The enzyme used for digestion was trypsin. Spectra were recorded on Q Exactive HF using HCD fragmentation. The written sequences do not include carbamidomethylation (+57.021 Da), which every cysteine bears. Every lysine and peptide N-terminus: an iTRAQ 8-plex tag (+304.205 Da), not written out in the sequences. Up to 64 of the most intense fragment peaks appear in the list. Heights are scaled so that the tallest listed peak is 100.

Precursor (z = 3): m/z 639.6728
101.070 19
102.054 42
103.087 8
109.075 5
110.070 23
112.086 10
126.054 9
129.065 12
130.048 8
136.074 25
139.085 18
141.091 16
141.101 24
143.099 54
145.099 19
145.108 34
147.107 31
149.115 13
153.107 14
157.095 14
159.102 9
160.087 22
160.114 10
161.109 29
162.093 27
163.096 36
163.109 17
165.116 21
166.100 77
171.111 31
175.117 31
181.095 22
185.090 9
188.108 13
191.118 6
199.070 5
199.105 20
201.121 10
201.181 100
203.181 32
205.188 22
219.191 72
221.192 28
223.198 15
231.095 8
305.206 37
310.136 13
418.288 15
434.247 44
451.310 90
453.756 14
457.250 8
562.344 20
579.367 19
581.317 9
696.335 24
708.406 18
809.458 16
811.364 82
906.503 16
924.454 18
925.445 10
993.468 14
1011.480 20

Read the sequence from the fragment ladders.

The precursor has m/z 639.6728 and charge 3+, which gives a neutral mass of 1915.997 Da.

y series from the C-terminal end, starting value H2O + H+ (19.018):
y1 451.310: +432.292 = K(+304.21)
y2 579.367: +128.057 = Q
y3 708.406: +129.039 = E
y4 809.458: +101.052 = T
y5 906.503: +97.045 = P
Last y ion to whole peptide (MH+): 1010.50 = a stretch of undetermined residues

b ladder, read from the N-terminal end, beginning with a proton (1.007):
b1 434.247: +433.240 = E with the terminal +304.21
b2 581.317: +147.070 = F
b3 696.335: +115.018 = D
b4 811.364: +115.029 = D
b5 924.454: +113.090 = L/I
b6 1011.480: +87.026 = S

Matched peptide: EFDDLSPTEQK. Calculated mass: 1915.999 Da. Note that the steps do not separate L from I.

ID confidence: high
Matched peaks: 101.070 imm(Q); 102.054 imm(E); 305.206 intact tag; 434.247 b1+; 451.310 y1+; 453.756 y5++; 562.344 y2-NH3+; 579.367 y2+; 581.317 b2+; 696.335 b3+; 708.406 y3+; 809.458 y4+; 811.364 b4+; 906.503 y5+; 924.454 b5+; 993.468 b6-H2O+; 1011.480 b6+